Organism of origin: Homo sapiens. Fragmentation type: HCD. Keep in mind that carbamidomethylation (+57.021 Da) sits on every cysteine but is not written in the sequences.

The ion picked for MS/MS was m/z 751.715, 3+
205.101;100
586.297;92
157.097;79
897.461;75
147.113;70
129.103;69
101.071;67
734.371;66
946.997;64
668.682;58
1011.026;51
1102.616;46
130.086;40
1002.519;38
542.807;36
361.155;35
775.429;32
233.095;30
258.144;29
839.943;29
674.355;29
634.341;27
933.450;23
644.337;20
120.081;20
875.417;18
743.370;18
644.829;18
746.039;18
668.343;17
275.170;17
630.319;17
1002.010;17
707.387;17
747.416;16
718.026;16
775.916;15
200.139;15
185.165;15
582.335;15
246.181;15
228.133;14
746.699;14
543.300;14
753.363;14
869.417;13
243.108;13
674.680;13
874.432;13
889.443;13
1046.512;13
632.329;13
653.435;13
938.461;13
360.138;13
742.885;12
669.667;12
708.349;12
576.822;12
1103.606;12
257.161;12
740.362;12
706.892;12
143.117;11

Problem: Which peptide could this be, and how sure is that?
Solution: TMQVDEHARPQTTLEQLQK, confident

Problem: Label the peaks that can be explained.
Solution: 147.113 is y1; 275.170 is y2; 706.892 is y12²⁺; 775.429 is y13²⁺; 839.943 is y14²⁺; 897.461 is y15²⁺; 946.997 is y16²⁺; 1011.026 is y17²⁺; 674.355 is y17³⁺; 233.095 is b2; 361.155 is b3; 869.417 is b15²⁺; 933.450 is b16²⁺; 129.103 is y1-H2O; 130.086 is y1-NH3; 257.161 is y2-H2O; 258.144 is y2-NH3; 1002.010 is y17-H2O²⁺; 1002.519 is y17-NH3²⁺; 205.101 is a2; 746.039 is precursor-NH3³⁺; 101.071 is imm(Q); 707.387 is y12²⁺ M+1